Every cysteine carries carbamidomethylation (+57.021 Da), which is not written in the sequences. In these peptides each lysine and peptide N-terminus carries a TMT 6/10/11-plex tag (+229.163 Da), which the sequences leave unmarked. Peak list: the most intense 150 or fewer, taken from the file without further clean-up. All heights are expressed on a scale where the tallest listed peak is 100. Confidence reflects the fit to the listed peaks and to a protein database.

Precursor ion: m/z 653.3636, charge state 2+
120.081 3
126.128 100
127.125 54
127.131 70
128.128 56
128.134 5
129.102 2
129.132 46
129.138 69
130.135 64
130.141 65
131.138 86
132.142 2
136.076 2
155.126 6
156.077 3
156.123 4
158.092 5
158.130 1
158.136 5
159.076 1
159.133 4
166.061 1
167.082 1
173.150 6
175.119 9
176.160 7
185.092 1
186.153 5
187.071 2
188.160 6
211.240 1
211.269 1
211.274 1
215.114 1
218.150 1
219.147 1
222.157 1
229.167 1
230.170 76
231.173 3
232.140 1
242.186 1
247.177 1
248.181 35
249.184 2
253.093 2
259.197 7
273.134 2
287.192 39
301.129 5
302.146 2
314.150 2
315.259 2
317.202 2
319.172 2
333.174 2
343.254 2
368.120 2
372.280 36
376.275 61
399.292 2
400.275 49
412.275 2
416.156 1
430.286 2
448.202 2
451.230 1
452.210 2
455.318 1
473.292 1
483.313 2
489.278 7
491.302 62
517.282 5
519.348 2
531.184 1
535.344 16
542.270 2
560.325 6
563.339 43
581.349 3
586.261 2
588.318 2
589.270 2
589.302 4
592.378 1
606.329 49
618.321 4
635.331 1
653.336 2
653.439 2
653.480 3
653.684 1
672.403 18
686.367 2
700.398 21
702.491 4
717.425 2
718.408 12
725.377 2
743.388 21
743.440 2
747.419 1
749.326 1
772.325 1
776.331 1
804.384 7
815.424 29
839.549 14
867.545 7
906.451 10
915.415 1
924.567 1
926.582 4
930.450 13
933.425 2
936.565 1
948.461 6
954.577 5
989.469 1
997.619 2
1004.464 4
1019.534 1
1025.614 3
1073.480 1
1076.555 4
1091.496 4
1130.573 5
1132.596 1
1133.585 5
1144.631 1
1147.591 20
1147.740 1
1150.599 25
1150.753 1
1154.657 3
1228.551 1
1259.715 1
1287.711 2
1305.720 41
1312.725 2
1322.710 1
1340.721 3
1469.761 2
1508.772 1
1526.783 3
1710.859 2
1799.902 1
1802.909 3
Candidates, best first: {"GIYHN(deam)DK": "99%"}
Elemental formula: C53[13C]8H94N12[15N]2O17
Monoisotopic mass: 1304.7130 Da
Residues the ladder does not order: none
Peak assignments: 126.128 tag reporter; 131.138 tag reporter; 230.170 tag ion; 127.131 tag reporter; 129.138 tag reporter; 130.141 tag reporter; 130.135 tag reporter; 491.302 y2; 376.275 y1; 128.128 tag reporter; 127.125 tag reporter; 400.275 b2; 606.329 y3; 129.132 tag reporter; 563.339 b3; 1305.720 parent; 287.192 b1; 372.280 a2; 815.424 b5; 700.398 b4; 743.388 y4; 672.403 a4; 535.344 a3; 930.450 b6; 906.451 y5; 259.197 a1; 301.129 YH internal; 128.134 tag reporter; 589.302 y3-NH3; 231.173 tag ion iso1; 253.093 HN(deam) internal; 368.120 HN(deam)D internal; 136.076 Y immonium; 588.318 y3-H2O; 725.377 y4-H2O; 273.134 YH-CO internal; 132.142 tag reporter iso1; 473.292 y2-H2O; 531.184 YHN(deam)D internal; 416.156 YHN(deam) internal; 1019.534 y6

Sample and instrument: The sample: organism: Eulimnogammarus cyaneus; material: whole body; mixed conditions: heat shock (24.6 °C, 24 h), control 6 °C before and after exposition, pooled reference. The digestion used trypsin. Run on Q Exactive. Charge deconvolution was applied to those fragments whose charge was readable.